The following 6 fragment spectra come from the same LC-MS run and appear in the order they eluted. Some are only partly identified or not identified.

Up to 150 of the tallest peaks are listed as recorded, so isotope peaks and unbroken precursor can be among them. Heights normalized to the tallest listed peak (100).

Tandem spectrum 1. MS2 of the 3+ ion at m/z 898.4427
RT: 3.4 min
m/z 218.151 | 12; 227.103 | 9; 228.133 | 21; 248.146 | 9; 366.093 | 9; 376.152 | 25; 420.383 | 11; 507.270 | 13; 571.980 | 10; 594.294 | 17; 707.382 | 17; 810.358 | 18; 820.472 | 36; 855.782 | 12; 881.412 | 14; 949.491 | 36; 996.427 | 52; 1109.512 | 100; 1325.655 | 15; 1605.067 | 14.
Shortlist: {"AHNALSLIEPYDFIIDATDNFN(deam)AK": "low", "AHNALSLIEPYDFIIDATDN(deam)FNAK": "very low"}
Ion assignments under the best match: y2 = 218.15; int EP = 227.10; int PYD = 376.15; b5 = 507.27; b6 = 594.29; b7 = 707.38; y7 = 810.36; b8 = 820.47; y8 = 881.41; b9 = 949.49; y9 = 996.43; y10 = 1109.51

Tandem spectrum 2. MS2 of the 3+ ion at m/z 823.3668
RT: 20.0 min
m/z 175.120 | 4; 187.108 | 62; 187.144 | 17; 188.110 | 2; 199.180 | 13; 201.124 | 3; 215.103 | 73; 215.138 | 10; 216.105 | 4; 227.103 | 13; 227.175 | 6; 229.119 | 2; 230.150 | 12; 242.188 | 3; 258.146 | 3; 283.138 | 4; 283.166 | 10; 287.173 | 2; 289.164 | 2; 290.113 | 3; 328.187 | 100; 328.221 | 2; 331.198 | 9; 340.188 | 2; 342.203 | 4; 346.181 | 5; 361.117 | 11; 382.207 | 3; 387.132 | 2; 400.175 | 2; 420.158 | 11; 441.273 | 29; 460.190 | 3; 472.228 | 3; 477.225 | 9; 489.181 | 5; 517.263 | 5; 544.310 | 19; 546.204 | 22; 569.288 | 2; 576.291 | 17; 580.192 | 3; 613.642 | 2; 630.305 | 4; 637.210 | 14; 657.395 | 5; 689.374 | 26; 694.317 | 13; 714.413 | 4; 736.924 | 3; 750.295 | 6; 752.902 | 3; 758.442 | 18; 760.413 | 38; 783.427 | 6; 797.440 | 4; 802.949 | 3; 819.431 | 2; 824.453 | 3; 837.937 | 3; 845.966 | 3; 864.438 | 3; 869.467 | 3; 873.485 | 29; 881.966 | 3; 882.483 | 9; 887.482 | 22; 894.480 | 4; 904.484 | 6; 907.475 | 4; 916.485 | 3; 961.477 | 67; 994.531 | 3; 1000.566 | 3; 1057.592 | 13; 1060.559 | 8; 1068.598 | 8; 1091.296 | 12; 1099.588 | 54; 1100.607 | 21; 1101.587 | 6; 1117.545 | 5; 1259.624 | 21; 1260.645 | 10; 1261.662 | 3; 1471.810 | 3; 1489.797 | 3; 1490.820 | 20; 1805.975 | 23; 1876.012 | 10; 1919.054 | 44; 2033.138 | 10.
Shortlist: {"C(pyrocam)IYC(cam)GLC(cam)AEVC(cam)PELAIVMGNR": "moderate"}
Ion assignments: y1 = 175.12; y2 = 289.16; int PEL = 340.19; y3 = 346.18; int C(cam)AE = 361.12; int C(cam)PE = 387.13; b3 = 420.16; y4-NH3 = 460.19; y4 = 477.23; y5 = 576.29; b4 = 580.19; y11^2+ = 630.31; b5 = 637.21; y6 = 689.37; b6 = 750.30; y7 = 760.41; y8 = 873.49; y10 = 1099.59; y11 = 1259.62

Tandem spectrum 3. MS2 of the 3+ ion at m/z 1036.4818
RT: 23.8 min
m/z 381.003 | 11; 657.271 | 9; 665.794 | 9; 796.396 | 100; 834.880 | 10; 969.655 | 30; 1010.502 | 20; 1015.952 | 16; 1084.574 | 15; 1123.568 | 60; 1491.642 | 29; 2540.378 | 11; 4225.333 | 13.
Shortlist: {"THADSSDSATLQNYIETM(ox)LDVPFGQYGK isolated at M+3": "low"}
Ion assignments: y7 = 796.40; y9 = 1010.50; y10 = 1123.57; b14 = 1491.64

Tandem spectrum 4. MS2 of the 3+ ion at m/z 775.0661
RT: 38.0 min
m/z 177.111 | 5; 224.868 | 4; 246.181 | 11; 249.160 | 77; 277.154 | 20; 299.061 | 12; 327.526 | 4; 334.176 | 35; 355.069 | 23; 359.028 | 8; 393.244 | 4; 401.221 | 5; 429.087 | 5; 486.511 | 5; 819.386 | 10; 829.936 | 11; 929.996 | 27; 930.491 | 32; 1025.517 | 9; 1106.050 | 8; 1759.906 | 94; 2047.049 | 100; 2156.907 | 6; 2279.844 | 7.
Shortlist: {"LYGMVTLDQIH(cam)EIMQTFVK": "very low", "LYGMVTLDQIHE(cam)IMQTFVK": "very low"}
Ion assignments under the best match: y2 = 246.18; a2 = 249.16; b2 = 277.15; b3 = 334.18; y3 = 393.24; y13^2+ = 829.94; y15^2+ = 930.00; y15^2+ isotope = 930.49; y14 = 1759.91; y17 = 2047.05

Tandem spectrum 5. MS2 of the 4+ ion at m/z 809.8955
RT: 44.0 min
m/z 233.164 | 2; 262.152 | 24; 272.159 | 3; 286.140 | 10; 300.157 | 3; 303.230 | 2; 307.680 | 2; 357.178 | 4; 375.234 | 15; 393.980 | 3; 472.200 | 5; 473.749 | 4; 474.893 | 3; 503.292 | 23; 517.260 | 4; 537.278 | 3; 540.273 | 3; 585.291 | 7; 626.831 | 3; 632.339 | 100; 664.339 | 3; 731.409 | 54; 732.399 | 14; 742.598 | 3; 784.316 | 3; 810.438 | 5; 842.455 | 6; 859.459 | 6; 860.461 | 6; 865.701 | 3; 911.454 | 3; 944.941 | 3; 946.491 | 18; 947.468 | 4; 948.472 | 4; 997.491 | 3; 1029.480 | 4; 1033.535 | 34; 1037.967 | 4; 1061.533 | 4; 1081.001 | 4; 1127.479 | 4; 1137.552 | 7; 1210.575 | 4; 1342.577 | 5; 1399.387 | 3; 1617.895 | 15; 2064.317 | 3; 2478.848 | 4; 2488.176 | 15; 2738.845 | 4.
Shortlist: {"EAIGDLFSQ(deam)ITESAHTEEELSSKVEQLSR isolated at M+2": "low", "EAIGDLFSQITESAHTEEELSSKVEQLSR isolated at M+3": "very low"}
Ion assignments under the best match: y2 = 262.15; int IGD = 286.14; int VEQ = 357.18; y3 = 375.23; y4 = 503.29; y5 = 632.34; y6 = 731.41

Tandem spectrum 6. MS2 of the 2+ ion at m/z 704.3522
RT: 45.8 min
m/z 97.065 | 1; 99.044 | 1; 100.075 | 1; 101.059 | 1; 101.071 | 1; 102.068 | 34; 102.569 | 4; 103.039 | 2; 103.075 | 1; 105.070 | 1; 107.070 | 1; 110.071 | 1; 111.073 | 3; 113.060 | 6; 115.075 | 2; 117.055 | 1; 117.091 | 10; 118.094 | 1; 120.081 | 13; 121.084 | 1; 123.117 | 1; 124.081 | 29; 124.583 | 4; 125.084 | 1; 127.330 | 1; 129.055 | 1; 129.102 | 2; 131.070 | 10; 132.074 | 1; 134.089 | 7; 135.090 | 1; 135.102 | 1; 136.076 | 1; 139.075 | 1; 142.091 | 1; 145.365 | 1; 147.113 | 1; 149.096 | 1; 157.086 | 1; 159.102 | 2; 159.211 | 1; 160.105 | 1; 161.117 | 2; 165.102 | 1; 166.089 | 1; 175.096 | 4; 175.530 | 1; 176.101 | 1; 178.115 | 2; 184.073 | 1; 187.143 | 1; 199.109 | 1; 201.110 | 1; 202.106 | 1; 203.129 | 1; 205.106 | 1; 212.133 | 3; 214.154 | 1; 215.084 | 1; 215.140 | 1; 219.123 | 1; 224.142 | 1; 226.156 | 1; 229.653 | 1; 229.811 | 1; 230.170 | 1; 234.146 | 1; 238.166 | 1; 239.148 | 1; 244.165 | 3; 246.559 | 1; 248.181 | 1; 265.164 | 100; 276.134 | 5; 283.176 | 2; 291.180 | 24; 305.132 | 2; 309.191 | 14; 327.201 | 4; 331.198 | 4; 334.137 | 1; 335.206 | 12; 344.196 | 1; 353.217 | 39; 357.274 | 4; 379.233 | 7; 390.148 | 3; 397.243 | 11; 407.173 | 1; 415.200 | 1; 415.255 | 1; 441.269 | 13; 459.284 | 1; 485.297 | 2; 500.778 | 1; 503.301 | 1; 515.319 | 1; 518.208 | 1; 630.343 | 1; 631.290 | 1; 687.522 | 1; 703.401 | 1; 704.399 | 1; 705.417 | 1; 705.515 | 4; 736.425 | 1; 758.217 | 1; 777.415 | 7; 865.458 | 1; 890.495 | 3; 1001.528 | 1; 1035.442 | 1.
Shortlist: {"C(cam)VFQ(-nh3)IFDAISPK": "very low"}
Ion assignments: Imm-F = 120.08; Imm-F isotope = 121.08; y1-H2O = 129.10; y1 = 147.11; y2-H2O = 226.16; y2 = 244.17; y3 = 331.20; b3 = 407.17; y5 = 515.32; b4 = 518.21; y6 = 630.34; b5 = 631.29; y7 = 777.42; y8 = 890.50; y9 = 1001.53

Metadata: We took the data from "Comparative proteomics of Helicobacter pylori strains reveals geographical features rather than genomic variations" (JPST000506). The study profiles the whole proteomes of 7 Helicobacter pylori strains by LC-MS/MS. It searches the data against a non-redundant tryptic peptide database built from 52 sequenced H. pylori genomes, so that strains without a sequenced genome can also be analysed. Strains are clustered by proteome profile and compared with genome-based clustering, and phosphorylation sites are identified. The sample: organism: Helicobacter pylori. Digest: trypsin.